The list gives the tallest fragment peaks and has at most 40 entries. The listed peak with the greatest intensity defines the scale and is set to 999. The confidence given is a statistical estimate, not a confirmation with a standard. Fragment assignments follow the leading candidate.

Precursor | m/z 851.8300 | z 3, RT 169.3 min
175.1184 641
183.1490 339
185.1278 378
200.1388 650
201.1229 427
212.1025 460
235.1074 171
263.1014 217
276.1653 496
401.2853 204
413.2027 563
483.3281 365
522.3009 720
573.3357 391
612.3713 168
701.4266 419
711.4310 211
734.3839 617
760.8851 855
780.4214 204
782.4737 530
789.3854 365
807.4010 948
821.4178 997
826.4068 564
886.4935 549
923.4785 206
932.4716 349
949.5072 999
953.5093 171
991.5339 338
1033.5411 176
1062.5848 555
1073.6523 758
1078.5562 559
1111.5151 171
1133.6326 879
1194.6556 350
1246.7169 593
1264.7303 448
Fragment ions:
949.51	y8
821.42	y7
1133.63	y10
522.30	y4
200.14	internal-AK
175.12	y1
734.38	y6
1246.72	y11
413.20	internal-PISD
1062.58	y9
886.49	y16++
782.47	b8
201.12	internal-IS
185.13	internal-IA
483.33	b5
1194.66	b12
932.47	y8-NH3
711.43	b7
612.37	b6
Proposed sequence: VAAKLEVAPISDIIAIKSPDTFVR, 90%
Elemental formula: C117H197N29O34; Precursor error: +4.1 ppm; Explained intensity: 55%; Backbone bonds with an ion: 13 of 23; From protein: Electron transfer flavoprotein subunit alpha, mitochondrial (ETFA, P13804); Species: Homo sapiens; Measured neutral mass: 2552.468 Da

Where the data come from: The sample is from Homo sapiens. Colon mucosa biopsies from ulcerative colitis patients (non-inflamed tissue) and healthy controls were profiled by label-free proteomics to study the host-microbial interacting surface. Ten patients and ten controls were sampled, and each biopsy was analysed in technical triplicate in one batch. The sample: material: colon mucosa biopsy (sigmoid); clinical group: ulcerative colitis (non-inflamed tissue); method: nanoLC C18, Q Exactive Plus, positive DDA, label-free. The proteins were cleaved with trypsin. The technique used to fragment the peptides was HCD.